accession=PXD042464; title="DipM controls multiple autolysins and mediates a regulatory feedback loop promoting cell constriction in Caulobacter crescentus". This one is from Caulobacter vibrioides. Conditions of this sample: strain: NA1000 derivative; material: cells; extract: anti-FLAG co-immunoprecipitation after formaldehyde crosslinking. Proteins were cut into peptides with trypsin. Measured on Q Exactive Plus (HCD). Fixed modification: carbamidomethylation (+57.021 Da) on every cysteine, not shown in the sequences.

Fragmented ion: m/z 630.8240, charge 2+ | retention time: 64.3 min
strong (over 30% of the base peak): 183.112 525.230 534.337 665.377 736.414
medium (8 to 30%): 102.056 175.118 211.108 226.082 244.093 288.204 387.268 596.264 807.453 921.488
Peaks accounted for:
| m/z | ion |
|---|---|
| 175.118 | y1 |
| 288.204 | y2 |
| 387.268 | y3 |
| 534.337 | y4 |
| 665.377 | y5 |
| 736.414 | y6 |
| 807.453 | y7 |
| 921.488 | y8 |
| 211.108 | b2 |
| 525.230 | b5 |
| 596.264 | b6 |
| 183.112 | a2 |
| 226.082 | internal EN-H2O |
| 244.093 | internal EN |
| 102.056 | imm. E |
ID: (pyro)-QVENAAMFVLR
Chance of being right: 0.99
Mass error: +0.2 ppm
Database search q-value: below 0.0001
From protein: Ribosome hibernation promoting factor (hpf, A0A0H3CE34)
Location: 105-115
Stretches of unproven order: Q1-V2